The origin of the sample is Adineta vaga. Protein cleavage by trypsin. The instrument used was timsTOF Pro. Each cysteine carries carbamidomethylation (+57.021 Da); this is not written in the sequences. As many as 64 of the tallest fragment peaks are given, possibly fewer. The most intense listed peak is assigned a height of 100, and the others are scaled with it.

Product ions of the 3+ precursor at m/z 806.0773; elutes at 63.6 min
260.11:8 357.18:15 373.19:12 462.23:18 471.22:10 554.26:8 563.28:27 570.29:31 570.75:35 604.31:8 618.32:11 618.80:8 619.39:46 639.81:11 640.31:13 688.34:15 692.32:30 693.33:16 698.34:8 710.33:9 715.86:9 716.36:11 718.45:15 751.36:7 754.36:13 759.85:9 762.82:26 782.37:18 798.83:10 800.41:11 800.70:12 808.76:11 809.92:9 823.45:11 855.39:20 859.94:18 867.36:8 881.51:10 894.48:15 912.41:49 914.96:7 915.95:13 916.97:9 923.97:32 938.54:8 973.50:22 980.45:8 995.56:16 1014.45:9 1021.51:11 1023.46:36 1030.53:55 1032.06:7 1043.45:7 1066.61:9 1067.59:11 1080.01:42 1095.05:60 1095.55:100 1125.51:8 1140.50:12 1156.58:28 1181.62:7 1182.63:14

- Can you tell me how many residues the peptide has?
  22 residues long.

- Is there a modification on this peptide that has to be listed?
  Nope.

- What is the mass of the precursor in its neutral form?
  With 1.00728 as the proton mass, (m/z − 1.00728) × 3 = 2415.210 Da.

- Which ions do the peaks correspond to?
  b3 at 357.18, b4 at 471.22, b5 at 570.29, b11^2 at 618.32, y5 at 619.39, b6 at 698.34, y6 at 718.45, b15-17^2 at 759.85, b7-17 at 782.37, precursor-17^3 at 800.41, y16^2 at 859.94, y7 at 881.51, y17-18^2 at 914.96, y17^2 at 923.97, y8 at 938.54, y18^2 at 973.50, y9 at 995.56, y19-18^2 at 1021.51, y19^2 at 1030.53, y10 at 1066.61, y20^2 at 1095.05, y20^2 isotope at 1095.55, y11 at 1181.62

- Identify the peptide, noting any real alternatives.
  {"NLENVQTEHGIDAGGYVPVLYK": "99%"}
Probable co-eluting peptide: VCISILHAPGDDPMGYETSAER, charge 3, m/z 806.71; its peaks: b2 at 260.11, b3 at 373.19, y4 at 462.23, y5 at 563.28, y6 at 692.32, b7 at 823.45, y7 at 855.39, b8 at 894.48, y8 at 912.41, y9 at 1043.45, y10 at 1140.50